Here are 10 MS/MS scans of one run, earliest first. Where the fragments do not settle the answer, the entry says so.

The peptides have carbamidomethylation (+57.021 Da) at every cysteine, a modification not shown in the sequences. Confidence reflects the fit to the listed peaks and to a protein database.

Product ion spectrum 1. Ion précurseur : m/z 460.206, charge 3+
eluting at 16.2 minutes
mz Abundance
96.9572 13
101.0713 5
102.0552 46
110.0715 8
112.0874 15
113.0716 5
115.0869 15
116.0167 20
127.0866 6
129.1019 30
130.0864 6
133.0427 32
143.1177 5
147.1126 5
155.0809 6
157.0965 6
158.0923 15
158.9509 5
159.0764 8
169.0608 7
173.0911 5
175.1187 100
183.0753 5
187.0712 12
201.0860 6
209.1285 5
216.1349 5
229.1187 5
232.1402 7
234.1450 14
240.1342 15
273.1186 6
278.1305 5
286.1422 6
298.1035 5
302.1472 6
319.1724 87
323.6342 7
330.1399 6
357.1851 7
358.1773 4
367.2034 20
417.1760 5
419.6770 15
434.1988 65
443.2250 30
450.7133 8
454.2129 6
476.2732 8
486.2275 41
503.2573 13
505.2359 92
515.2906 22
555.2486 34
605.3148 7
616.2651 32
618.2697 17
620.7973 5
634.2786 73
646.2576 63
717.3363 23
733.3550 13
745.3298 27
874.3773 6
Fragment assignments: {"175.1187": "y1+", "505.2359": "y5+", "319.1724": "y3+", "634.2786": "y6+", "434.1988": "y4+", "646.2576": "b5+", "102.0552": "imm(E)", "486.2275": "b4+", "616.2651": "y6-H2O+", "133.0427": "imm(C(cam))", "745.3298": "b6+", "717.3363": "a6+", "618.2697": "a5+", "158.0923": "y1-NH3+", "112.0874": "imm(R-NH3)", "187.0712": "int. AD", "159.0764": "int. AD-CO", "323.6342": "b5++", "232.1402": "y2+", "357.1851": "b3+", "874.3773": "b7+", "302.1472": "y3-NH3+", "201.0860": "int. EA", "173.0911": "int. EA-CO", "417.1760": "y4-NH3+", "183.0753": "int. EA-H2O", "229.1187": "int. VE"}
Best hit: REAECVEADSGR - 99%
Modified residues: only the fixed ones
Monoisotopic mass: 1377.5943 Da

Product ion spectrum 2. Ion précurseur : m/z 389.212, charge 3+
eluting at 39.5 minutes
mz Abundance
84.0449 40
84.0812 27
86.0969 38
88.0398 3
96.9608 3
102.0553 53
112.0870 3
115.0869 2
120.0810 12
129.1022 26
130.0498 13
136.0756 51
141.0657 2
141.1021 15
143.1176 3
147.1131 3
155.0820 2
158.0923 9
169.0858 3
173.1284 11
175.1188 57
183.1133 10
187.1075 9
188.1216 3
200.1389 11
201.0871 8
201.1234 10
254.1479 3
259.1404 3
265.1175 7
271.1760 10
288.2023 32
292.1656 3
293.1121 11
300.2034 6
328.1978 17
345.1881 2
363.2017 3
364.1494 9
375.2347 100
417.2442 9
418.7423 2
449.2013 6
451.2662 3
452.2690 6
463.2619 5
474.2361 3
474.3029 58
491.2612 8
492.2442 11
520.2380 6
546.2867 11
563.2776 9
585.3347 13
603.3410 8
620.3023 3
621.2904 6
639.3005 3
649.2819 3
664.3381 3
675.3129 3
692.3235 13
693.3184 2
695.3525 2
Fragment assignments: {"375.2347": "y3+", "474.3029": "y4+", "175.1188": "y1+", "102.0553": "imm(E)", "136.0756": "imm(Y)", "84.0449": "imm(E-H2O)", "86.0969": "imm(L/I)", "288.2023": "y2+", "84.0812": "imm(K-NH3)", "692.3235": "b6+", "585.3347": "y5-H2O+", "492.2442": "b4+", "200.1389": "b2+", "173.1284": "int. SL-CO", "293.1121": "int. YE", "183.1133": "b2-NH3+", "201.1234": "int. SL", "271.1760": "y2-NH3+", "364.1494": "int. YEA", "158.0923": "y1-NH3+", "563.2776": "b5+", "187.1075": "int. VS", "201.0871": "int. EA", "603.3410": "y5+", "265.1175": "int. YE-CO", "474.2361": "b4-H2O+", "363.2017": "b3+", "112.0870": "imm(R-NH3)", "188.1216": "y3++", "292.1656": "int. KY", "345.1881": "b3-H2O+"}
Best hit: AKYEAEVSLR - 99%
Modified residues: none
Monoisotopic mass: 1164.6139 Da

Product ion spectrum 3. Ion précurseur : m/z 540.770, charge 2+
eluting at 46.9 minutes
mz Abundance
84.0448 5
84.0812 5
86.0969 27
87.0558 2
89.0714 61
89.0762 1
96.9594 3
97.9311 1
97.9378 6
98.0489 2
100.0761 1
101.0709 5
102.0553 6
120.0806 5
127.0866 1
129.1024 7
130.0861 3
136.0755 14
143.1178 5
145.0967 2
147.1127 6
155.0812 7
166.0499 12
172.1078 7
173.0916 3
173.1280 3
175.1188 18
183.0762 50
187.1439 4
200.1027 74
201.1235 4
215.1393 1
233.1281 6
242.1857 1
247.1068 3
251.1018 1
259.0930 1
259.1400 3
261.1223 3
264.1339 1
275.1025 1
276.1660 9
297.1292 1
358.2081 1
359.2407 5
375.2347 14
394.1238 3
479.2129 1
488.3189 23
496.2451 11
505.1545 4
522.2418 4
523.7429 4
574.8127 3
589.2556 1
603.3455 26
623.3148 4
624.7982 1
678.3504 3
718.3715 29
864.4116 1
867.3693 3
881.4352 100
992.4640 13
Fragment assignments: {"881.4352": "y7+", "200.1027": "b2+", "183.0762": "b2-NH3+", "718.3715": "y6+", "86.0969": "imm(L/I)", "603.3455": "y5+", "488.3189": "y4+", "175.1188": "y1+", "375.2347": "y3+", "136.0755": "imm(Y)", "992.4640": "y8-NH3+", "496.2451": "y8-H2O++", "276.1660": "y2+", "172.1078": "a2+", "84.0448": "imm(Q-NH3)", "101.0709": "imm(Q)", "201.1235": "int. VT", "394.1238": "int. YDD", "173.1280": "int. VT-CO", "259.1400": "y2-NH3+", "864.4116": "y7-NH3+", "358.2081": "y3-NH3+"}
Best hit: AQYDDIVTR - 99%
Modified residues: none
Monoisotopic mass: 1079.5247 Da

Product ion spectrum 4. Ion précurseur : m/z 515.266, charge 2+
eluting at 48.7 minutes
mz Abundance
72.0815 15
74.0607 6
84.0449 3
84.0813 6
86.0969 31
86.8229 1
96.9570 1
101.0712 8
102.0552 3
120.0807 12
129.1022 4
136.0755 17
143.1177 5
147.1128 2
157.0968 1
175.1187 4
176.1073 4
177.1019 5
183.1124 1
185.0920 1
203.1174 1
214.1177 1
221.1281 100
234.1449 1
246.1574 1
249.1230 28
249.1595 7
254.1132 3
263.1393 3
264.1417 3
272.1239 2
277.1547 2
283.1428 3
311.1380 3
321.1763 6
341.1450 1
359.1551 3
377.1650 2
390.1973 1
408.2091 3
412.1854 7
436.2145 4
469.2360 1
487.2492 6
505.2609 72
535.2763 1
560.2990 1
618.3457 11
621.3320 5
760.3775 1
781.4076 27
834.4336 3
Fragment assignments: {"221.1281": "a2+", "505.2609": "y5+", "86.0969": "imm(L/I)", "249.1230": "b2+", "781.4076": "y7+", "136.0755": "imm(Y)", "120.0807": "imm(F)", "618.3457": "y6+", "412.1854": "b3+", "249.1595": "int. YI-CO", "84.0813": "imm(K-NH3)", "487.2492": "y5-H2O+", "321.1763": "y3+", "74.0607": "a1+", "129.1022": "y1-H2O+", "311.1380": "int. FY", "408.2091": "y4+", "254.1132": "int. PSS-H2O", "283.1428": "int. FY-CO", "359.1551": "int. PSSS", "272.1239": "int. PSS", "147.1128": "y1+", "277.1547": "int. YI", "234.1449": "y2+", "185.0920": "int. PS", "390.1973": "y4-H2O+", "157.0968": "int. PS-CO"}
Best hit: TFYIPSSSK - 99%
Modified residues: none
Monoisotopic mass: 1028.5179 Da

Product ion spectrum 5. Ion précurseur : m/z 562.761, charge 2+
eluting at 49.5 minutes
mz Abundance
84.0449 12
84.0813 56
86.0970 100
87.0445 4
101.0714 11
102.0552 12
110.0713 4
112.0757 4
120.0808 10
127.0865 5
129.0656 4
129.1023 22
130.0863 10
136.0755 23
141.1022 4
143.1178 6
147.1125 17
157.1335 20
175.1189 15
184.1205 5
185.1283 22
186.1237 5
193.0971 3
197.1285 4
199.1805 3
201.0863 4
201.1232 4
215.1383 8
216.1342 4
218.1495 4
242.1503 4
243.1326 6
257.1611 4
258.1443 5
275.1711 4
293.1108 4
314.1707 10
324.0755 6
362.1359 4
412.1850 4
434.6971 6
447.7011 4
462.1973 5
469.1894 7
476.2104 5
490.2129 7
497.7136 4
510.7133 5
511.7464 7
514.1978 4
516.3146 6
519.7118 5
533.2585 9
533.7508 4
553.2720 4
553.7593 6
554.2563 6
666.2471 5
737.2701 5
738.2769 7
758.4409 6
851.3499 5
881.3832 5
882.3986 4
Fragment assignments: no assignments
Best hit: no peptide assigned

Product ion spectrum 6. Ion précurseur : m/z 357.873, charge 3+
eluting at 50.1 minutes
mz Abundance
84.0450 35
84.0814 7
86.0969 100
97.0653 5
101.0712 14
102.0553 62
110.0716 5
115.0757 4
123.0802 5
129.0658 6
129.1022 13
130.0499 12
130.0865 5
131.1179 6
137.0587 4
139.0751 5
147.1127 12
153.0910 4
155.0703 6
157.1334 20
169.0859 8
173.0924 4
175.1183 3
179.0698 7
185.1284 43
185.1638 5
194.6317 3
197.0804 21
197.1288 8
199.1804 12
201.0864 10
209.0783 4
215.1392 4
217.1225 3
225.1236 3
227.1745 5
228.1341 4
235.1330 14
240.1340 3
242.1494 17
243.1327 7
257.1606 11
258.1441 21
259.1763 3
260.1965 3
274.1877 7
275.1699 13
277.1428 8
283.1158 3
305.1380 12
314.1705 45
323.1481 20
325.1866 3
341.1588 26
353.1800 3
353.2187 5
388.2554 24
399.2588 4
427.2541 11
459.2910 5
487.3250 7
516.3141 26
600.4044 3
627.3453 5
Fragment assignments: {"86.0969": "imm(L/I)", "102.0553": "imm(E)", "314.1705": "b3+", "185.1284": "b2+", "84.0450": "imm(E-H2O)", "516.3141": "y5+", "388.2554": "y3+", "258.1441": "y2-NH3+", "157.1334": "a2+", "242.1494": "int. LQ", "101.0712": "imm(Q)", "275.1699": "y2+", "129.1022": "y1-H2O+", "147.1127": "y1+", "257.1606": "y2-H2O+", "427.2541": "b4+", "201.0864": "int. AE", "243.1327": "int. EL", "84.0814": "imm(K-NH3)", "129.0658": "int. GA", "627.3453": "y6-H2O+", "459.2910": "y4+", "130.0865": "y1-NH3+", "399.2588": "a4+", "173.0924": "int. AE-CO", "215.1392": "int. EL-CO", "225.1236": "int. EL-H2O", "194.6317": "y3++"}
Best hit: LAELEGALQK - 99%
Modified residues: none
Monoisotopic mass: 1070.5972 Da

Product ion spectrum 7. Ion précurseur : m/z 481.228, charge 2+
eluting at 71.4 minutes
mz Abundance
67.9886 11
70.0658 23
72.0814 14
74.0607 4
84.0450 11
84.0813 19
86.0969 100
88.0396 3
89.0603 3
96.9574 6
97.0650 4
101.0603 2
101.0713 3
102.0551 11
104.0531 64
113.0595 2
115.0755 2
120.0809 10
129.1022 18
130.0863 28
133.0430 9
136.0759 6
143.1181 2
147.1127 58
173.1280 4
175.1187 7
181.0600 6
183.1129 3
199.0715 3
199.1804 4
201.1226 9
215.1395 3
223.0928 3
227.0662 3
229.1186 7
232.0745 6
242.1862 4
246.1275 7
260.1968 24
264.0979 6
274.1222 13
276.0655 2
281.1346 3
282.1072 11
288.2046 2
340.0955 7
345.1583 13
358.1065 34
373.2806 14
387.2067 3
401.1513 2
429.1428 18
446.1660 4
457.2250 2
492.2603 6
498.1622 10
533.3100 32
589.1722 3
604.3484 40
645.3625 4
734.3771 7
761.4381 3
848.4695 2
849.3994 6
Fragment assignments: {"86.0969": "imm(L/I)", "104.0531": "imm(M)", "147.1127": "y1+", "604.3484": "y5+", "358.1065": "b3+", "533.3100": "y4+", "130.0863": "y1-NH3+", "260.1968": "y2+", "84.0813": "imm(K-NH3)", "129.1022": "y1-H2O+", "429.1428": "b4+", "373.2806": "y3+", "274.1222": "int. CL", "345.1583": "int. ACL", "84.0450": "a1+", "133.0430": "imm(C(cam))", "246.1275": "int. CL-CO", "340.0955": "b3-H2O+", "232.0745": "int. AC", "242.1862": "y2-H2O+", "589.1722": "b5+", "387.2067": "int. CLL", "227.0662": "b2+", "101.0713": "imm(Q)", "199.0715": "a2+", "88.0396": "imm(D)", "401.1513": "a4+"}
Best hit: (pyro)-QDMACLLK - 99%
Modified residues: cyclisation to pyroglutamate on the N-terminus
Monoisotopic mass: 960.4409 Da

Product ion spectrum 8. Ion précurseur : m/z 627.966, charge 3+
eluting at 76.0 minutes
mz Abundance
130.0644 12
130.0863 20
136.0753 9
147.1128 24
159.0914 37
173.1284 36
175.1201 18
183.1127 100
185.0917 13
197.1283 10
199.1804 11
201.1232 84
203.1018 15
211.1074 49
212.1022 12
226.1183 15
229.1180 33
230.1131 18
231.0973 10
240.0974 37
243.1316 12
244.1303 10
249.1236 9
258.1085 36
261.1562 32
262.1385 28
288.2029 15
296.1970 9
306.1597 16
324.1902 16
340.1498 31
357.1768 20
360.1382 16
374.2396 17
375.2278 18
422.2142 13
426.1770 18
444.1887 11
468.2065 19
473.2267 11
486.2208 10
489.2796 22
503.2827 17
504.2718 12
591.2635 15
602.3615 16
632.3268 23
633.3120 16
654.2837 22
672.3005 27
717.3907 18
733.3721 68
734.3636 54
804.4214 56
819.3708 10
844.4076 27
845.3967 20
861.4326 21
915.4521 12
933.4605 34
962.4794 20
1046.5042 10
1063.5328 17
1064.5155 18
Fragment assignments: {"201.1232": "a2+", "733.3721": "y6+", "211.1074": "b2-H2O+", "159.0914": "imm(W)", "240.0974": "int. EQ-H2O", "258.1085": "int. EQ", "229.1180": "b2+", "261.1562": "y2+", "340.1498": "b3-H2O+", "844.4076": "y7-NH3+", "672.3005": "b5+", "147.1128": "y1+", "632.3268": "y5+", "654.2837": "b5-H2O+", "861.4326": "y7+", "962.4794": "y8+", "357.1768": "int. VEQ", "130.0863": "y1-NH3+", "468.2065": "b4-H2O+", "230.1131": "int. TQ", "426.1770": "int. EQW-H2O", "1063.5328": "y9+", "374.2396": "y3+", "503.2827": "y4+", "360.1382": "int. TEE", "203.1018": "int. TT", "185.0917": "int. TT-H2O", "422.2142": "y7-H2O++", "212.1022": "int. TQ-H2O", "444.1887": "int. EQW", "473.2267": "y8-NH3++", "244.1303": "y2-NH3+", "231.0973": "int. TE", "819.3708": "b6+", "1046.5042": "y9-NH3+", "486.2208": "b4+", "249.1236": "int. FT"}
Best hit: EVEQWFTTQTEELNK - 99%
Modified residues: none
Monoisotopic mass: 1880.8792 Da

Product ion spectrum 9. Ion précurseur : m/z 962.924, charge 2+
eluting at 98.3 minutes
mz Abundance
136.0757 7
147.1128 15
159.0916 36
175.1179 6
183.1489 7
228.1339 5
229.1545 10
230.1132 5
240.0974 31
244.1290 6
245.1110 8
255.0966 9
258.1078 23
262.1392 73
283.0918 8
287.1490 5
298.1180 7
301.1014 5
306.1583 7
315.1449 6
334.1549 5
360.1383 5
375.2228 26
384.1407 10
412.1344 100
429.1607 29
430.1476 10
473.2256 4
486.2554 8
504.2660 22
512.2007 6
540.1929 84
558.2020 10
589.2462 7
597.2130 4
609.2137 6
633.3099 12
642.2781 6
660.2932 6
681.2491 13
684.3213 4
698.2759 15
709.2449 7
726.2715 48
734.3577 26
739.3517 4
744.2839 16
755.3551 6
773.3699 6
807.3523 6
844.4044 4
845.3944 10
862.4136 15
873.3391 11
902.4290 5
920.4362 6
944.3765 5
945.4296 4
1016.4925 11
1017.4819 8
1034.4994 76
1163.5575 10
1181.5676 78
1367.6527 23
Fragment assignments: no assignments
Best hit: not identified

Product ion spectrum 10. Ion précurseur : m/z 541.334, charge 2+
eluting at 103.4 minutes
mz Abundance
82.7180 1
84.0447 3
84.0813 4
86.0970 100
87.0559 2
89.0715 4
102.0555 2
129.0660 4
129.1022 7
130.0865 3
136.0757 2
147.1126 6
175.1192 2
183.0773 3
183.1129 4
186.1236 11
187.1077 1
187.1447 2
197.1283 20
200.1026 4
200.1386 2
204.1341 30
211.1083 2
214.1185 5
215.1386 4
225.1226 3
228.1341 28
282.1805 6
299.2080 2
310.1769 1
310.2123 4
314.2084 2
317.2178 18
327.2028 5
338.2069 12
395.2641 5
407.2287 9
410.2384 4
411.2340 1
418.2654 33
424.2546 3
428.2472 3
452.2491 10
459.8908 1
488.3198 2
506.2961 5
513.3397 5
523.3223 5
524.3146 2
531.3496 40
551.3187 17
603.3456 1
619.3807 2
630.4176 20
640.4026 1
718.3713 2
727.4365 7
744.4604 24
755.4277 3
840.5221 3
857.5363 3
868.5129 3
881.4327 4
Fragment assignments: {"86.0970": "imm(L/I)", "531.3496": "y5+", "418.2654": "y4+", "204.1341": "y2+", "228.1341": "int. LN", "744.4604": "y7+", "197.1283": "a2+", "630.4176": "y6+", "317.2178": "y3+", "551.3187": "b5+", "338.2069": "b3+", "186.1236": "y2-H2O+", "452.2491": "b4+", "727.4365": "y7-NH3+", "129.1022": "y1-H2O+", "147.1126": "y1+", "327.2028": "int. LNV", "214.1185": "int. NV", "523.3223": "a5+", "513.3397": "y5-H2O+", "310.2123": "a3+", "84.0813": "imm(K-NH3)", "215.1386": "int. LT", "840.5221": "y8-NH3+", "424.2546": "a4+", "225.1226": "b2+", "857.5363": "y8+", "428.2472": "int. NVLT", "130.0865": "y1-NH3+", "84.0447": "a1+", "200.1386": "int. LN-CO", "87.0559": "imm(N)", "187.1447": "int. LT-CO", "299.2080": "y3-H2O+", "314.2084": "int. VLT", "187.1077": "y2-NH3+"}
Best hit: (pyro)-QILNVLTLGK - 99%
Modified residues: cyclisation to pyroglutamate on the N-terminus
Monoisotopic mass: 1080.6543 Da

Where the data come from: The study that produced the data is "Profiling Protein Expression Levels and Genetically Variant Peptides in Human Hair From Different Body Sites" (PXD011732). Sample: Homo sapiens. Hair shafts from four body sites of subjects were analysed by label-free shotgun proteomics to test whether protein profiles and genetically variant peptides depend on anatomic site. The aim is forensic identification of individuals and of the site of origin of hair. The enzyme used for digestion was trypsin. These are HCD spectra acquired on Q Exactive.